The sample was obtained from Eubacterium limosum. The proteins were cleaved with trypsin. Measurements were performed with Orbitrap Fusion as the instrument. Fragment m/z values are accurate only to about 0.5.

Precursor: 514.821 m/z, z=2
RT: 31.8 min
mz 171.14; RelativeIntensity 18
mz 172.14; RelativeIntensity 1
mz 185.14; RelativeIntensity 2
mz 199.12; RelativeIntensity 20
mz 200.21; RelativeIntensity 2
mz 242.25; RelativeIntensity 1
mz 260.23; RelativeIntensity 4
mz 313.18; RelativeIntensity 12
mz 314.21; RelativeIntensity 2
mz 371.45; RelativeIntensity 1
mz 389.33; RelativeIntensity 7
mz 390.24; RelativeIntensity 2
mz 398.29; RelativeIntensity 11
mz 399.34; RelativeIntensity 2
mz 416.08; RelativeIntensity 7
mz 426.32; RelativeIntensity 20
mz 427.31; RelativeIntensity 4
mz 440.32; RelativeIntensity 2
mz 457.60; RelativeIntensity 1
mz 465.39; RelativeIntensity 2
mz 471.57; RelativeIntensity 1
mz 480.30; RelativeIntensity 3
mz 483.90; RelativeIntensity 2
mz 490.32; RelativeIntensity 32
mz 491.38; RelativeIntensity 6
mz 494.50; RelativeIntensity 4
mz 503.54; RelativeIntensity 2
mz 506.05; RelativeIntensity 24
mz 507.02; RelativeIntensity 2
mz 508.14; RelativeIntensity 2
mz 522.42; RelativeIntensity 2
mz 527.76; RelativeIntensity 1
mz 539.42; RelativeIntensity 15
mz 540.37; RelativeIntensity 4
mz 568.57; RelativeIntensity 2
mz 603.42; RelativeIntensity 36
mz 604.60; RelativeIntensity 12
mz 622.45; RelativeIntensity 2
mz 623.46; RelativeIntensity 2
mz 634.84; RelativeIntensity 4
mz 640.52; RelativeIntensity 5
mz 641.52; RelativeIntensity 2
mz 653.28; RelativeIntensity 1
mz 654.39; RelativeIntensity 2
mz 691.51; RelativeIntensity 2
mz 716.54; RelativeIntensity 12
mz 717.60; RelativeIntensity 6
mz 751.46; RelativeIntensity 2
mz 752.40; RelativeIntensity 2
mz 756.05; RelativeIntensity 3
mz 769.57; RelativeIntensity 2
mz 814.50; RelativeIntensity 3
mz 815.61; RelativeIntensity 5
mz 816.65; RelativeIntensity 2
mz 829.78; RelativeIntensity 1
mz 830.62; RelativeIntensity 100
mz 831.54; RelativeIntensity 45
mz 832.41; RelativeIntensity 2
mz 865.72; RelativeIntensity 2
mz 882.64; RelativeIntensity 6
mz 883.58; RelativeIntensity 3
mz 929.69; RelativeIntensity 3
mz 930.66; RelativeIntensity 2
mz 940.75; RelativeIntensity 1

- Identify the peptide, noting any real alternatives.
  VVNILTELK
Conf.: 0.99

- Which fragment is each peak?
  171.14: a2
199.12: b2
260.23: y2
313.18: b3
389.33: y3
390.24: y3 iso1
398.29: a4
426.32: b4
427.31: b4 iso1
465.39: y8++
490.32: y4
491.38: y4 iso1
506.05: precursor-H2O++
539.42: b5
540.37: b5 iso1
603.42: y5
604.60: y5 iso1
622.45: b6-H2O
640.52: b6
641.52: b6 iso1
716.54: y6
717.60: y6 iso1
769.57: b7
830.62: y7
831.54: y7 iso1
882.64: b8
883.58: b8 iso1
929.69: y8
930.66: y8 iso1